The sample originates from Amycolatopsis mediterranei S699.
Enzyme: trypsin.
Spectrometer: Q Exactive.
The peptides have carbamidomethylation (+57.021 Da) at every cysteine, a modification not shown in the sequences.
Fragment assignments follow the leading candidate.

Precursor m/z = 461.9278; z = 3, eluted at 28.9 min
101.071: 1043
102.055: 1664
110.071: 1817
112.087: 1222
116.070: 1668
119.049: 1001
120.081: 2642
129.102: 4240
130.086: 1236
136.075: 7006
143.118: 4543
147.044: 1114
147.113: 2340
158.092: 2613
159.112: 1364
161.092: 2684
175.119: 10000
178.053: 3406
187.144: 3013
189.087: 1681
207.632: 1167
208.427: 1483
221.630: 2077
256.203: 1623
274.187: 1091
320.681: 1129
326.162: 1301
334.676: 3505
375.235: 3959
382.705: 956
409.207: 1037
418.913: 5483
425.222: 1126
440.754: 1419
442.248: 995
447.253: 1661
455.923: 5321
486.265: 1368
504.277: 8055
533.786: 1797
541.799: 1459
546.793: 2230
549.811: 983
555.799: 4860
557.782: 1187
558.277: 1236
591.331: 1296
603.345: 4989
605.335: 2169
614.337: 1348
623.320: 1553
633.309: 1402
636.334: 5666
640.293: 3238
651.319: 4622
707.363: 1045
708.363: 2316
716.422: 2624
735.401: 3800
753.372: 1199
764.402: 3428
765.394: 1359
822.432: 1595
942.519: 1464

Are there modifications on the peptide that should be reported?
No, none.

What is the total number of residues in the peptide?
A total of 11 residues.

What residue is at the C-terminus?
Arginine (R)

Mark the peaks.
175.12,y1 +R
274.19,y2 +V
375.24,y3 +T
504.28,y4 +E
603.35,y5 +V
716.42,y6 +L
942.52,y8 +PE
549.81,y9^2 +R
418.91,y10^3 +R
442.25,b3 +ERR
221.63,b3^2
334.68,b5^2 +PE
440.75,b7^2 +LV
555.80,b9^2 +ET
605.34,b10^2 +V
158.09,y1-NH3
486.27,y4-H2O
425.22,b3-NH3
651.32,b5-NH3
326.16,b5-NH3^2
764.40,b6-NH3
382.71,b6-NH3^2
546.79,b9-H2O^2
102.06,a1
455.92,prec-H2O^3
112.09,imm. R-NH3

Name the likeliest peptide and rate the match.
ERRPELVETVR (secure, 99%)